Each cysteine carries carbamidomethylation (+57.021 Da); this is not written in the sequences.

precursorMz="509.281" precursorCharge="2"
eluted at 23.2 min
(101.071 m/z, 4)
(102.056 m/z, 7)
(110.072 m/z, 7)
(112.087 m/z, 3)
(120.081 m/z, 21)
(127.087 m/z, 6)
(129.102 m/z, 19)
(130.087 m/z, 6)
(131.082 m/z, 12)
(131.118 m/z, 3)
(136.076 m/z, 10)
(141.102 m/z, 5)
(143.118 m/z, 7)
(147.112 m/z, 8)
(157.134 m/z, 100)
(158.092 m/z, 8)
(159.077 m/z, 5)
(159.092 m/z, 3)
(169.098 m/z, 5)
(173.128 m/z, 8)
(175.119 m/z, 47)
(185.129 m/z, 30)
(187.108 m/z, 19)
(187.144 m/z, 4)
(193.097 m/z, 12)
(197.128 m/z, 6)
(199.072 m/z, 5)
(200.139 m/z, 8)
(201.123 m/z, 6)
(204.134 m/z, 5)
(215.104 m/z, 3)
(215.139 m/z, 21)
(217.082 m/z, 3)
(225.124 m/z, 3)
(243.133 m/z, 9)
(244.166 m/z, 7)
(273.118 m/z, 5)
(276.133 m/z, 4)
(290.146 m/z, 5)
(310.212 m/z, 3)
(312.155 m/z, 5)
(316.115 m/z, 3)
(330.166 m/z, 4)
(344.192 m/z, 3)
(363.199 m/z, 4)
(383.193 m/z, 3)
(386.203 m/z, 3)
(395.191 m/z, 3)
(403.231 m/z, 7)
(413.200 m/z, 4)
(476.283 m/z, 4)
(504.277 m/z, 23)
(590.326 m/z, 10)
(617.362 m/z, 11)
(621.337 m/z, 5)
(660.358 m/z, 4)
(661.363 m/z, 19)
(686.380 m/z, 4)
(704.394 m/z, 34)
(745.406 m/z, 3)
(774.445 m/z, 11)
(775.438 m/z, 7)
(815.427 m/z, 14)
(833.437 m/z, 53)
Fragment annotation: immonium E = 102.06; immonium R-NH3 = 112.09; a(2) = 157.13; y(1)-NH3 = 158.09; int(SL-CO) = 173.13; y(1) = 175.12; b(2) = 185.13; int(LT-CO) = 187.14; int(LT-H2O) = 197.13; int(ES-H2O) = 199.07; int(SL) = 201.12; int(LT) = 215.14; int(ES) = 217.08; int(IE-H2O) = 225.12; int(IE) = 243.13; y(2)-NH3 = 273.12; y(2) = 290.15; int(IES-H2O) = 312.16; int(IES) = 330.17; b(4)-H2O = 383.19; y(3)-NH3 = 386.20; y(3) = 403.23; y(4) = 504.28; y(5) = 617.36; y(6)-H2O = 686.38; y(6) = 704.39; y(7)-H2O = 815.43; y(7) = 833.44
Best candidate: AIESLTLDR (0.99)
Mods: none
Chemical formula: C43H76N12O16
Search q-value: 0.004
Order not fixed by the main ion series: A1-I2

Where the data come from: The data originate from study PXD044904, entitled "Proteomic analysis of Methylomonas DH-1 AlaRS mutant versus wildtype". Species sampled: Methylomonas sp. Digestion of the proteins employed trypsin. Peptides were fragmented with HCD and the spectra were recorded on Q Exactive Plus.